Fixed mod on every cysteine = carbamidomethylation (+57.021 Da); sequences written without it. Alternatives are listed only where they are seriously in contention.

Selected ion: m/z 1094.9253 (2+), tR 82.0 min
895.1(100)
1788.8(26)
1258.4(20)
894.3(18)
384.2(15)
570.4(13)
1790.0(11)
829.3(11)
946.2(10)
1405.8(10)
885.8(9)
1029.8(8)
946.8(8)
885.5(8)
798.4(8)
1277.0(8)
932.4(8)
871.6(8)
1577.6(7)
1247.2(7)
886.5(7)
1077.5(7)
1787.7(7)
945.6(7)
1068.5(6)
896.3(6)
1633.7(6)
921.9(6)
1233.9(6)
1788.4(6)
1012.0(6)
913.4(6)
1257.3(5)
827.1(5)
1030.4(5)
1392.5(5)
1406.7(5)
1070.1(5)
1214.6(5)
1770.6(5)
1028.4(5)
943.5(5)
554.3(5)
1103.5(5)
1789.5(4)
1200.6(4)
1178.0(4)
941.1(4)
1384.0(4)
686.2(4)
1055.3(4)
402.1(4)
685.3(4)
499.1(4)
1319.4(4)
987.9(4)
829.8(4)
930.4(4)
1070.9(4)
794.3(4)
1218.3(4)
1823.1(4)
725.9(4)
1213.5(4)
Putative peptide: ESGGAPGGGDFGGDDDLDGHDEL (almost certain)
Elemental formula: C88H125N25O41
Theoretical neutral mass: 2187.8465 Da
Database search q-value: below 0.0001
Organism: Prymnesium parvum
Precursor neutral mass: 2187.836 Da
Ions assigned: 570.4 y5, 685.3 y6, 798.4 y7, 913.4 y8, 1200.6 y11, 1633.7 y16, 1787.7 y18, 894.3 y18^2, 1030.4 y22^2, 402.1 b5, 499.1 b6, 932.4 b11, 885.5 y18-H2O^2, 384.2 b5-H2O, 1258.4 b15-H2O

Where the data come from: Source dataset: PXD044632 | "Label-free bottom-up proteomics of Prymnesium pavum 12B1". Sample species: Prymnesium parvum. Sample details: strain: 12B1; material: lyophilized cell pellet; extract: tryptic peptides (urea/SDS lysate). Proteins were subjected to digestion with trypsin. Instrument used: Orbitrap Fusion. Fragmentation used: CID. Fragment tolerance: 0.5 m/z.